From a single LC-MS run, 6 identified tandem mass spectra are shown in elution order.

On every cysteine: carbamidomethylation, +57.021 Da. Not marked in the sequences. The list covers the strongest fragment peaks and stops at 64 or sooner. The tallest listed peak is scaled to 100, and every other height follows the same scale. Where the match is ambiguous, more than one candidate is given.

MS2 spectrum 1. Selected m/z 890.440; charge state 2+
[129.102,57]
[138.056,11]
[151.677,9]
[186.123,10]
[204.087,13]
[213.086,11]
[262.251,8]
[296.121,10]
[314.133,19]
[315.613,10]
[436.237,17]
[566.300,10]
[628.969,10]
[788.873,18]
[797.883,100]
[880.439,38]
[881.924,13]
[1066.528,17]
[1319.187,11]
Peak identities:
m/z 436.237: y4+
m/z 880.439: y8+
m/z 1066.528: y10+
m/z 797.883: y15++
m/z 186.123: b2+
m/z 129.102: y1-H2O+
m/z 788.873: y15-H2O++
m/z 881.924: p-NH3++
m/z 213.086: int PD
m/z 296.121: int PDT-H2O
m/z 314.133: int PDT
Rank 1: GKPDTTNSVTSQQTSTK (90%)

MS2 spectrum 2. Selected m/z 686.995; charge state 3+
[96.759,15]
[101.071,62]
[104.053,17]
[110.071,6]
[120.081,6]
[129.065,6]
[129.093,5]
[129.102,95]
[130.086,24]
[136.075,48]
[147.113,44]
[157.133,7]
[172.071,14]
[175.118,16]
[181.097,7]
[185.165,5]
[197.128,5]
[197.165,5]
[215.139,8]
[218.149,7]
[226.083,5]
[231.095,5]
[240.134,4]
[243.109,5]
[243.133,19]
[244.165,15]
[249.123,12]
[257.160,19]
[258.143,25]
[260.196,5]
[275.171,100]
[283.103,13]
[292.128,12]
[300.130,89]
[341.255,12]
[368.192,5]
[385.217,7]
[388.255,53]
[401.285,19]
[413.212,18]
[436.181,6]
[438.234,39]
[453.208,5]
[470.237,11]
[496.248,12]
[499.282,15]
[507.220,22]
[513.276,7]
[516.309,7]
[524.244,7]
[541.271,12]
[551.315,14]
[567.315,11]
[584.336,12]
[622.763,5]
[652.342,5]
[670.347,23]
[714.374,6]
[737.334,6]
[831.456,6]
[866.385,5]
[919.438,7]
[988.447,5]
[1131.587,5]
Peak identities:
m/z 147.113: y1+
m/z 275.171: y2+
m/z 438.234: y3+
m/z 551.315: y4+
m/z 714.374: y5+
m/z 988.447: y7+
m/z 341.255: b3+
m/z 584.336: b5+
m/z 129.102: y1-H2O+
m/z 130.086: y1-NH3+
m/z 257.160: y2-H2O+
m/z 258.143: y2-NH3+
m/z 567.315: b5-NH3+
m/z 413.212: b7-H2O++
m/z 470.237: b8-H2O++
m/z 101.071: imm(Q)
m/z 104.053: imm(M)
m/z 136.075: imm(Y)
Rank 1: KVIENMQNNCNYIYQK (99%)

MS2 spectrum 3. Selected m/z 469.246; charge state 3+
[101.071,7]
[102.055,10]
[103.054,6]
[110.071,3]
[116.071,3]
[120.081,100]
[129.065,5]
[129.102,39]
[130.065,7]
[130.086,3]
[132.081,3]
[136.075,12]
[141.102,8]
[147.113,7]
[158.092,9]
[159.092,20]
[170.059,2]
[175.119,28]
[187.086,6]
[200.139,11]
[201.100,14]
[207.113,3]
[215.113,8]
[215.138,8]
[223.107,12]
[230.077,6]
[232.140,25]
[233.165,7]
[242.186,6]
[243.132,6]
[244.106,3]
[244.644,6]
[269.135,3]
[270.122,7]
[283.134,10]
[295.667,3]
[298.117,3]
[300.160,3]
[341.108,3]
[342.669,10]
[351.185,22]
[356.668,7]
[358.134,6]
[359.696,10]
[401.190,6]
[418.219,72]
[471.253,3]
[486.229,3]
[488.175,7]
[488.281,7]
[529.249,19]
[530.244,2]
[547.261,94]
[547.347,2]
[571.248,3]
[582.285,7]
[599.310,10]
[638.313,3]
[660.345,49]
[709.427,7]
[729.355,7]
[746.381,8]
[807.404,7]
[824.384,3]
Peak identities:
m/z 175.119: y1+
m/z 232.140: y2+
m/z 418.219: y3+
m/z 547.261: y4+
m/z 660.345: y5+
m/z 242.186: b2+
m/z 471.253: b4+
m/z 599.310: b5+
m/z 300.160: b5++
m/z 746.381: b6+
m/z 158.092: y1-NH3+
m/z 215.113: y2-NH3+
m/z 401.190: y3-NH3+
m/z 201.100: y3-NH3++
m/z 529.249: y4-H2O+
m/z 638.313: y10-NH3++
m/z 582.285: b5-NH3+
m/z 729.355: b6-NH3+
m/z 215.138: int LE-CO
m/z 230.077: int DN
m/z 243.132: int LE
m/z 244.106: int WG
m/z 358.134: int DNQ
m/z 486.229: int KDNQ
m/z 101.071: imm(Q)
m/z 102.055: imm(E)
m/z 120.081: imm(F)
m/z 159.092: imm(W)
Rank 1: LKDNQFLEWGR (98%)

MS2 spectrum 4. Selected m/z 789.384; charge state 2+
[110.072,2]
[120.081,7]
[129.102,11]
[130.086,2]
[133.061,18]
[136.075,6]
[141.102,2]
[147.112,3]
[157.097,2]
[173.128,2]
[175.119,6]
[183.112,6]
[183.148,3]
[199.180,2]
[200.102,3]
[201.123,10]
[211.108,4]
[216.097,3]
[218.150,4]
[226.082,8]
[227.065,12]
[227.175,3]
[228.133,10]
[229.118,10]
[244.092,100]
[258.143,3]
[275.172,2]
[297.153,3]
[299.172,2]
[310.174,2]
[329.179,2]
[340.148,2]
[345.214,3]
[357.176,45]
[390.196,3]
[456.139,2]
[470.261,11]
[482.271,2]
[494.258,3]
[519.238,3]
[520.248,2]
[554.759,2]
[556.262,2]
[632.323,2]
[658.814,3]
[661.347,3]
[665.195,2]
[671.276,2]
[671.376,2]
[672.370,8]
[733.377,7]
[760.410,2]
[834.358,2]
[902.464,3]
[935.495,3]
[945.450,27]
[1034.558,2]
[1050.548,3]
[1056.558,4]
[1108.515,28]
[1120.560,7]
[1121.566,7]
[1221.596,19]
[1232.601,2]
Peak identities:
m/z 147.112: y1+
m/z 275.172: y2+
m/z 390.196: y3+
m/z 519.238: y4+
m/z 632.323: y5+
m/z 733.377: y6+
m/z 945.450: y8+
m/z 1108.515: y9+
m/z 554.759: y9++
m/z 1221.596: y10+
m/z 244.092: b2+
m/z 357.176: b3+
m/z 470.261: b4+
m/z 129.102: y1-H2O+
m/z 130.086: y1-NH3+
m/z 258.143: y2-NH3+
m/z 226.082: b2-H2O+
m/z 227.065: b2-NH3+
m/z 340.148: b3-NH3+
m/z 216.097: a2+
m/z 329.179: a3+
m/z 199.180: int II-CO
m/z 227.175: int II
m/z 556.262: int PDTLE
m/z 136.075: imm(Y)
Rank 1: DQIIYPDTLEDQK (90%)

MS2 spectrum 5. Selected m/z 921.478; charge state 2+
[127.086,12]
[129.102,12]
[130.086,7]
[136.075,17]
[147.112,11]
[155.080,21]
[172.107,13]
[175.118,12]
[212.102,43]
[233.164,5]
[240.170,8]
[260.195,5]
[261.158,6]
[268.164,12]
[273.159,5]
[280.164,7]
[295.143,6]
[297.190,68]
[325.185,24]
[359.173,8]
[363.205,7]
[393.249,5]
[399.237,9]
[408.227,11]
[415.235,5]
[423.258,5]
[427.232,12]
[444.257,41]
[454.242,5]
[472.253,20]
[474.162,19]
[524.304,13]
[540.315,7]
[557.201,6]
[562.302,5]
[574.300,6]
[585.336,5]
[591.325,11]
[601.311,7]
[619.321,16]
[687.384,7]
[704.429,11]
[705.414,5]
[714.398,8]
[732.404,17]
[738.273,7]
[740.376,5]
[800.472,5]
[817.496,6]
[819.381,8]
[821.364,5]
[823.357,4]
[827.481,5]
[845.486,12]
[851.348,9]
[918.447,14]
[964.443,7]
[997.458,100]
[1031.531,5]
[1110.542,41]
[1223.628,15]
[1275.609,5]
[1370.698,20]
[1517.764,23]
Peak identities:
m/z 147.112: y1+
m/z 260.195: y2+
m/z 423.258: y3+
m/z 524.304: y4+
m/z 740.376: y6+
m/z 997.458: y8+
m/z 1110.542: y9+
m/z 1223.628: y10+
m/z 1370.698: y11+
m/z 1517.764: y12+
m/z 155.080: b2+
m/z 212.102: b3+
m/z 325.185: b4+
m/z 472.253: b5+
m/z 619.321: b6+
m/z 732.404: b7+
m/z 845.486: b8+
m/z 129.102: y1-H2O+
m/z 130.086: y1-NH3+
m/z 454.242: b5-H2O+
m/z 601.311: b6-H2O+
m/z 714.398: b7-H2O+
m/z 827.481: b8-H2O+
m/z 127.086: a2+
m/z 297.190: a4+
m/z 444.257: a5+
m/z 591.325: a6+
m/z 817.496: a8+
m/z 233.164: int LF-CO
m/z 261.158: int LF
m/z 268.164: int PGL
m/z 295.143: int FF
m/z 408.227: int LFF
m/z 415.235: int PGLF
m/z 474.162: int PCTD
m/z 562.302: int PGLFF
m/z 738.273: int PCTDTY
m/z 136.075: imm(Y)
Rank 1: GPGLFFILPCTDTYIK (99%)
Probable co-eluting peptide: AGAHGQNANVAQEELDEIVDSIEAER [z=3] - y1+ 175.118, y7+ 819.381, b9+ 821.364, y8+ 918.447, y9+ 1031.531

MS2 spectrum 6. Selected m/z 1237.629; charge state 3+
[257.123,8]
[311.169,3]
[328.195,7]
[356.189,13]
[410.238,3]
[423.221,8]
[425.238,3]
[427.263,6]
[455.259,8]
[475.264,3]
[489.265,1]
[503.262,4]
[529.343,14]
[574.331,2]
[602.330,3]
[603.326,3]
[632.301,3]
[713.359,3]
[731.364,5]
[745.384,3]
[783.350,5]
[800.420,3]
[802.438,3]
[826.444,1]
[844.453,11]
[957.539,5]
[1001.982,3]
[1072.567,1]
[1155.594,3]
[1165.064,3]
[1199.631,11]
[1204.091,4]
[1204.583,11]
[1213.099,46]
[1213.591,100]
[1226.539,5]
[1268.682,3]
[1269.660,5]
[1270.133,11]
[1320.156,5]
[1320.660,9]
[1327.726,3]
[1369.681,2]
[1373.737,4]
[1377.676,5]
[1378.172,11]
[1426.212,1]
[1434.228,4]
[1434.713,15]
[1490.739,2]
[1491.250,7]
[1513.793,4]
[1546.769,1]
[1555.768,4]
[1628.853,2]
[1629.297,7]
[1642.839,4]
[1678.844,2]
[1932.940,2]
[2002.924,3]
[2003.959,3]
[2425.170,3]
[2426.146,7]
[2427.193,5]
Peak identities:
m/z 529.343: y4+
m/z 802.438: y7+
m/z 1199.631: y11+
m/z 1327.726: y12+
m/z 1513.793: y14+
m/z 1642.839: y15+
m/z 1001.982: y19++
m/z 2425.170: y23+
m/z 1213.099: y23++
m/z 1320.156: y25++
m/z 1377.676: y26++
m/z 1434.228: y27++
m/z 1490.739: y28++
m/z 257.123: b4+
m/z 356.189: b5+
m/z 455.259: b6+
m/z 602.330: b7+
m/z 731.364: b8+
m/z 844.453: b9+
m/z 957.539: b10+
m/z 1072.567: b11+
m/z 1204.091: y23-H2O++
m/z 1204.583: y23-NH3++
m/z 1546.769: y29-NH3++
m/z 713.359: b8-H2O+
m/z 826.444: b9-H2O+
m/z 1155.594: b12-H2O+
m/z 1268.682: b13-H2O+
m/z 328.195: a5+
m/z 427.263: a6+
m/z 574.331: a7+
m/z 423.221: int PPID
m/z 489.265: int VFEI
m/z 1213.591: y23++ M+1
m/z 1320.660: y25++ M+1
m/z 1378.172: y26++ M+1
m/z 1491.250: y28++ M+1
Rank 1: GAGAVVFEIIDTIPPIDASSDEGEKPSNVTGDIQLR (90%)

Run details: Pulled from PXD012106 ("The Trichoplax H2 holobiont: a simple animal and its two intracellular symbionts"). The specimen is from Trichoplax sp. H2. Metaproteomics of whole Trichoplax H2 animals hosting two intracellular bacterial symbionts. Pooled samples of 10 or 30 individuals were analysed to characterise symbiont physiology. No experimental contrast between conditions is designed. Recorded for this sample: material: whole animals. Digestion of the proteins employed trypsin. Recorded with HCD fragmentation (instrument: Q Exactive).